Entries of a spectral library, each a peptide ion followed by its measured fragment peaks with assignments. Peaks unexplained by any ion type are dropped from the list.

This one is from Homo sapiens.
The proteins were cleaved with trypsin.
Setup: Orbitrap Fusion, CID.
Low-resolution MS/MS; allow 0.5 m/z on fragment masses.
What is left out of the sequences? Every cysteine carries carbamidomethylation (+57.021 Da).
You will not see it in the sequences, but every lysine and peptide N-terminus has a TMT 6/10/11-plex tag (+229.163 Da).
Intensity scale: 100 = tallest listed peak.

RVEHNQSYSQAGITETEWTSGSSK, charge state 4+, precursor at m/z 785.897
376.3	21.7 = y1 or b4^2
463.3	24.0 = y2
464.3	6.1 = y2 iso1
550.3	18.8 = y3
589.3	9.6 = y4-H2O
607.3	38.1 = y4
608.5	7.6 = y4 iso1
676.3	9.2 = y5-H2O
677.7	14.0 = b16^3
694.4	31.9 = y5
695.4	6.7 = y5 iso1
765.5	15.5 = b11^2
816.7	69.8 = b19^3
845.6	55.9 = b20^3
850.4	22.9 = b13^2
864.6	45.7 = b21^3
893.5	100.0 = b22^3
922.6	87.8 = b23^3
1080.9	41.9 = b17^2
1173.5	14.4 = b18^2
Confidence: 0.99